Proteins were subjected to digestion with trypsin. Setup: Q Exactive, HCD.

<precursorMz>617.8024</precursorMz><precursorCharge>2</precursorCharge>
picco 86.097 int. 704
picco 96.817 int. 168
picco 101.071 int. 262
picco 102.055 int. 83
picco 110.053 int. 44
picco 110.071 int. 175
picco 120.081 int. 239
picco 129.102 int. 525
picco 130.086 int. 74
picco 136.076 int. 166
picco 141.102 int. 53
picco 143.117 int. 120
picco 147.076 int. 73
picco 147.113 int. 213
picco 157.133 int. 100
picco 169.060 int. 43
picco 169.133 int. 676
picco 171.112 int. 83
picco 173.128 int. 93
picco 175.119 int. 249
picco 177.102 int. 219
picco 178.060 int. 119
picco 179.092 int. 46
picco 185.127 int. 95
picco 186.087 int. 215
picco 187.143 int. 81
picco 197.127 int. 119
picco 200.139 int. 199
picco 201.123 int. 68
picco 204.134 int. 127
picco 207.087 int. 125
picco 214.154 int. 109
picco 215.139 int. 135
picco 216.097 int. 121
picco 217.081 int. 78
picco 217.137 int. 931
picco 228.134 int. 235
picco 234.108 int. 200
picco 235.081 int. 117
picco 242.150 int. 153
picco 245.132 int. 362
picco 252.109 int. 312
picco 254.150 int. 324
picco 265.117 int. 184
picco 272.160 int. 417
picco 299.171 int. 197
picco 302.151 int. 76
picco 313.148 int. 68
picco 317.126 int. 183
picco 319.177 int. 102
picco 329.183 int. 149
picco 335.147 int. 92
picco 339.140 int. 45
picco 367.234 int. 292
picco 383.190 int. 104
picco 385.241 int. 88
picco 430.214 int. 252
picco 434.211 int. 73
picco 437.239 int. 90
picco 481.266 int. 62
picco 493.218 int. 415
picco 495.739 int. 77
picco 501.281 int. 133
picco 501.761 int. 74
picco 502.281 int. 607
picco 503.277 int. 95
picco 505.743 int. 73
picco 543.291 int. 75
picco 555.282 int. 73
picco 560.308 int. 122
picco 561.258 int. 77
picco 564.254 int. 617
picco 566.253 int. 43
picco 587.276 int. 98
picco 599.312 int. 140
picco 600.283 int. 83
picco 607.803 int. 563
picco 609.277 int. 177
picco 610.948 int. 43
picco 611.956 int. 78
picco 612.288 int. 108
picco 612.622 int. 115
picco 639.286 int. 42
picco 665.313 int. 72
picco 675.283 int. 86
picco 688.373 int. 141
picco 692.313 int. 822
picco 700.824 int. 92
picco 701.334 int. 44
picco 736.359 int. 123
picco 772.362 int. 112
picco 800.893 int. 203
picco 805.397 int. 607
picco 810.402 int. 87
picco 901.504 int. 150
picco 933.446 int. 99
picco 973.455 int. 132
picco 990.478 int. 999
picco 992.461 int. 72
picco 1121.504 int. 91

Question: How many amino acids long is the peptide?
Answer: Residues: 11.

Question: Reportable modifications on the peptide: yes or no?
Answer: The answer is yes: carbamidomethylation on C10.

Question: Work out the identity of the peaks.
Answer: 990.478 is y9, 217.137 is a2, 692.313 is y6, 86.097 is imm L/I, 564.254 is y5, 805.397 is y7, 493.218 is y4, 245.132 is b2, 101.071 is imm Q, 430.214 is b4, 175.119 is y1, 299.171 is internal-GQL, 317.126 is internal-MGQ, 973.455 is y9-17, 933.446 is y8, 335.147 is y2, 1121.504 is y10, 675.283 is y6-17, 561.258 is y10(2+), 495.739 is y9(2+), 302.151 is b3, 543.291 is b5

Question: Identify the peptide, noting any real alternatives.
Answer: LMGQLQAGTC(cam)R
Confidence: 99%

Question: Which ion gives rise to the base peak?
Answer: At m/z 990.478: y9, corresponding to the last 9 residues (GQLQAGTCR), charge 1+.